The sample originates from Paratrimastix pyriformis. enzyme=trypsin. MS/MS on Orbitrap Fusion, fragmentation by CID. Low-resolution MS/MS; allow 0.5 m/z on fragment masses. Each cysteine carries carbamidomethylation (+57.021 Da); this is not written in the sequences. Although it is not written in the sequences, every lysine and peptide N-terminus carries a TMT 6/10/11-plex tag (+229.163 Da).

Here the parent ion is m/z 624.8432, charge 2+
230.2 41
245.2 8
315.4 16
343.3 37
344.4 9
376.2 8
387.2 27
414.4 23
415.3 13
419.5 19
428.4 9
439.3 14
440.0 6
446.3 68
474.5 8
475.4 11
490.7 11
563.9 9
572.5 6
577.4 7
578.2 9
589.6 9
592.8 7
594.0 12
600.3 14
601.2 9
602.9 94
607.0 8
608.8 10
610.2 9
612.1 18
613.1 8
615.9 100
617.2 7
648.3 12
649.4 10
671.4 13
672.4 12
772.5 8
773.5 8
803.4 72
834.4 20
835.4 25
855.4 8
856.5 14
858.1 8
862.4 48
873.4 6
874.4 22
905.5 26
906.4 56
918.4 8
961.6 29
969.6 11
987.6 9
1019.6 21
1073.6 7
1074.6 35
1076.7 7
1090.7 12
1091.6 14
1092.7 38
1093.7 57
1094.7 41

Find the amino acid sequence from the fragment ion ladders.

In neutral form, the 2+ precursor at m/z 624.8432 has a mass of 1247.672 Da.

With water plus a proton (19.018) as the starting point, the y ladder from the C-terminus reads:
y? 387.2: +368.2 = an unresolved gap
y? 803.4: +416.2 = an unresolved gap
y? 918.4: +115.0 = D
Taking the last y ion from MH+ leaves 330.3 = T with the terminal +229.16

Here is the b series, read from the N-terminus and starting from a proton (1.007):
b2 446.3: +445.3 = a gap that fits D + T, or E + S, after taking off the terminal +229.16 (order open)
b? 862.4: +416.1 = an unresolved gap
b? 961.6: +99.2 = V
b? 1074.6: +113.0 = L/I
Taking water and the last b ion from MH+ leaves 156.1 = R

Putting the steps together: TD[416.1 Da]VLR. This is not a full sequence. Each L may be isoleucine.

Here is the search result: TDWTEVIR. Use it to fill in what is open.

416.1 = WTE (calculated 416.170)
The whole peptide comes to 1247.671 Da, against 1247.672 measured.

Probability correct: 0.99
Marked peaks: {"387.2": "y3", "803.4": "y6", "918.4": "y7", "446.3": "b2", "862.4": "b5", "961.6": "b6", "1074.6": "b7", "615.9": "prec-H2O^2+"}